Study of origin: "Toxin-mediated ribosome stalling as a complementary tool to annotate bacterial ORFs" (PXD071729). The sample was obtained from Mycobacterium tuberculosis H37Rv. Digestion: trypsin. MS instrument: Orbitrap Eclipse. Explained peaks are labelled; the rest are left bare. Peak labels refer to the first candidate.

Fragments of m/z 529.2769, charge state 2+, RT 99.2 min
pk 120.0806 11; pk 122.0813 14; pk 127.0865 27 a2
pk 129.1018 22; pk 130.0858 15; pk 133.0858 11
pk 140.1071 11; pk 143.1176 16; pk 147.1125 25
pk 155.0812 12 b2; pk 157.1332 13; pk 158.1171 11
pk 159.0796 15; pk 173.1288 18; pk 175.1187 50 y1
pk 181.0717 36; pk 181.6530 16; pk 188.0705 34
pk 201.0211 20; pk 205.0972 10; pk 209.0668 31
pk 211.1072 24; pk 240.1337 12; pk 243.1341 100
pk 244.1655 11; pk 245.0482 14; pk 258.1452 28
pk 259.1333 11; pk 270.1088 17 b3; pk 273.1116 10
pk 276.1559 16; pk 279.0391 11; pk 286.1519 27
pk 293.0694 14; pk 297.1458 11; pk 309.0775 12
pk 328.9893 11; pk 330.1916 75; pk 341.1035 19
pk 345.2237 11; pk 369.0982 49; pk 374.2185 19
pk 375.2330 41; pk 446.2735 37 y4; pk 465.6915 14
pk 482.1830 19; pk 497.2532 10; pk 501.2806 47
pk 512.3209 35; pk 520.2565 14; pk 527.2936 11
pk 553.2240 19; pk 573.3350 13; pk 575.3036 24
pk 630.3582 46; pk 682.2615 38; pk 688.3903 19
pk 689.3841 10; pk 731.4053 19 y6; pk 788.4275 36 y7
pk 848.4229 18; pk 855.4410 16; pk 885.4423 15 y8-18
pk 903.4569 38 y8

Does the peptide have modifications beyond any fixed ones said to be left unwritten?
No, none.

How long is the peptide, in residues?
It has 10 residues.

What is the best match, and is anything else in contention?
PGDGERGTIR - probable, 90%

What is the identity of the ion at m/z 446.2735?
The ion y4 gives the peak at m/z 446.2735; it corresponds to the last 4 residues (GTIR), charge 1+.

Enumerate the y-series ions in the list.
y1, y4, y6, y7 and y8.